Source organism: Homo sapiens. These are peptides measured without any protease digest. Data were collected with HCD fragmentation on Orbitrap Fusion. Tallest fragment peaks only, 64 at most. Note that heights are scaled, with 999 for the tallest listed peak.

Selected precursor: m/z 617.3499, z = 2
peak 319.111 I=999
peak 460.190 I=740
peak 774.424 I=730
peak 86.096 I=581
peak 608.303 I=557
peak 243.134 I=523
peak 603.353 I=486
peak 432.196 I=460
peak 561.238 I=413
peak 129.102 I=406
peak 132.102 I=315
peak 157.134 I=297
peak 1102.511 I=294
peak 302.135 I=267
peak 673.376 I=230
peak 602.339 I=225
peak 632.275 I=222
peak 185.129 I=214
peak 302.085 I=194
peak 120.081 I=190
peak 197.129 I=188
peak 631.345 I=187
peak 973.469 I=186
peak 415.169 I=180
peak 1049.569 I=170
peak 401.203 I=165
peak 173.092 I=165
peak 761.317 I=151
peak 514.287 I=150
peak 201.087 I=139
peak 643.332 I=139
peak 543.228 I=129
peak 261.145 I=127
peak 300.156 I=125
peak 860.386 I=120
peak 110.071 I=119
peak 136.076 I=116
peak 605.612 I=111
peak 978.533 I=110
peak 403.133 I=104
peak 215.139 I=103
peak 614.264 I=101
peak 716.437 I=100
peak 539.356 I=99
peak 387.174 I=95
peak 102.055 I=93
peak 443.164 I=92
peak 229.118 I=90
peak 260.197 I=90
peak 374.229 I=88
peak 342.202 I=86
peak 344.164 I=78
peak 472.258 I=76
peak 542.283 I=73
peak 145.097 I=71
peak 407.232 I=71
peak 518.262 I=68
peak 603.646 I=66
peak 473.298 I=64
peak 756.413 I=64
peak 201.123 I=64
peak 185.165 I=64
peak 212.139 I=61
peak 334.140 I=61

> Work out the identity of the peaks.
86.096 → immonium L/I
603.353 → y5
132.102 → y1
157.134 → a2
185.129 → b2
120.081 → immonium F
631.345 → b6
1049.569 → y9
300.156 → internal LAD
978.533 → y8
716.437 → y6
539.356 → y5-CH4SO
260.197 → y2
344.164 → internal PVM(ox)
472.258 → internal PVM(ox)K
407.232 → y3
518.262 → b5
334.140 → internal ADF

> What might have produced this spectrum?
1) ALADFLPVM(ox)KL	firm